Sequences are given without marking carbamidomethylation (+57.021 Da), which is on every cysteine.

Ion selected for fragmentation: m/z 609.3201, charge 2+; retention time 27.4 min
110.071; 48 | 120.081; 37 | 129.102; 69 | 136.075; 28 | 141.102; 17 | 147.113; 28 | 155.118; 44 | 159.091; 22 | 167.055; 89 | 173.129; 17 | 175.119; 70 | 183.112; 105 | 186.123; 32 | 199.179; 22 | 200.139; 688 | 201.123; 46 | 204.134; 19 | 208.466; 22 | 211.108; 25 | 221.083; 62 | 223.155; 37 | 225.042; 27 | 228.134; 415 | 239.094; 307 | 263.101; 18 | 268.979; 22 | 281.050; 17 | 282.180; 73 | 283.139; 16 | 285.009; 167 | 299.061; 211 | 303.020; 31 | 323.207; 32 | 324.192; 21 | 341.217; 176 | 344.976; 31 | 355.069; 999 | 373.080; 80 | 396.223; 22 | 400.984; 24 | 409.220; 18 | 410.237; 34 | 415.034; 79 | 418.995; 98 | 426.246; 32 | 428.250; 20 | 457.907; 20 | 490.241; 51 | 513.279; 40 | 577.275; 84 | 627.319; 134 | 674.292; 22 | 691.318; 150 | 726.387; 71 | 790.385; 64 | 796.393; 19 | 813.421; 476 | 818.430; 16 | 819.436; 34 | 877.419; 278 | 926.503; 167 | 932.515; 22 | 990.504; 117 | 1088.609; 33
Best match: NLISVNSPM[Oxidation]AR (99%)
Mods: oxidation on M9; Formula: C50H88N16O17S; Monoisotopic mass: 1216.6234 Da; Share of listed intensity explained: 50%; Cleavages seen: 7 of 10; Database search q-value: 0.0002; Neutral mass: 1216.626 Da; Stretches of unproven order: N1-L2, P8-A10
What each peak is: 175.119 y(1) | 200.139 a(2) | 211.108 b(2)-NH3 | 228.134 b(2) | 323.207 b(3)-H2O | 324.192 b(3)-NH3 | 341.217 b(3) | 410.237 b(4)-H2O | 426.246 y(4)-CH4SO | 428.250 b(4) | 490.241 y(4) | 513.279 y(5)-CH4SO | 577.275 y(5) | 627.319 y(6)-CH4SO | 674.292 y(6)-NH3 | 691.318 y(6) | 726.387 y(7)-CH4SO | 790.385 y(7) | 813.421 y(8)-CH4SO | 877.419 y(8) | 926.503 y(9)-CH4SO | 990.504 y(9)

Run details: Proteolysis: trypsin. Spectra were acquired by HCD fragmentation; the instrument was Q Exactive.